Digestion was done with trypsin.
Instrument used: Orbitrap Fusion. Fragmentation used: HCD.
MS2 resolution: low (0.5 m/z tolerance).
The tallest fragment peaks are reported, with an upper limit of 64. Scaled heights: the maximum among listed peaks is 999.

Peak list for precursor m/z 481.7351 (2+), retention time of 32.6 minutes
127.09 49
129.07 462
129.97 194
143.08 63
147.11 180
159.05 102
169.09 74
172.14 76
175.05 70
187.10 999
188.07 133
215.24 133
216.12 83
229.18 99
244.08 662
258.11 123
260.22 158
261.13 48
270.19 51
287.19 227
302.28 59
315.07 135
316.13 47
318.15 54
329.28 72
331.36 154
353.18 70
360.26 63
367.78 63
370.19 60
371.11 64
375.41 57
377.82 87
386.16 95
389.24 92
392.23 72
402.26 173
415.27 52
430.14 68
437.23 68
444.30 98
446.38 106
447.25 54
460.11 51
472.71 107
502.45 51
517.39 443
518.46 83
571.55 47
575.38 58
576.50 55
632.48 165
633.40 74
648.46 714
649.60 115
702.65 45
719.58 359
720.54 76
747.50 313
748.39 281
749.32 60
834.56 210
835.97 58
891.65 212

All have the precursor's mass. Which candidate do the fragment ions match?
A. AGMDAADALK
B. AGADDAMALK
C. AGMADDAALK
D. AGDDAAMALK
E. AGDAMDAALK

E, sequence AGDAMDAALK. b and y ions matched to peaks: 10 for A, 11 for B, 10 for C, 13 for D and 15 for E.

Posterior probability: 99%
Explained peaks:
- b2+, 129.07
- y1+, 147.11
- b3+, 244.08
- y2+, 260.22
- a4+, 287.19
- b4+, 315.07
- y3+, 331.36
- y7++, 360.26
- y4+, 402.26
- b5+ or y9++, 446.38
- prec-H2O++, 472.71
- y5+, 517.39
- y5+ 13C, 518.46
- b7+, 632.48
- b7+ 13C, 633.40
- y6+, 648.46
- y6+ 13C, 649.60
- y7+, 719.58
- y7+ 13C, 720.54
- y8+, 834.56
- y9+, 891.65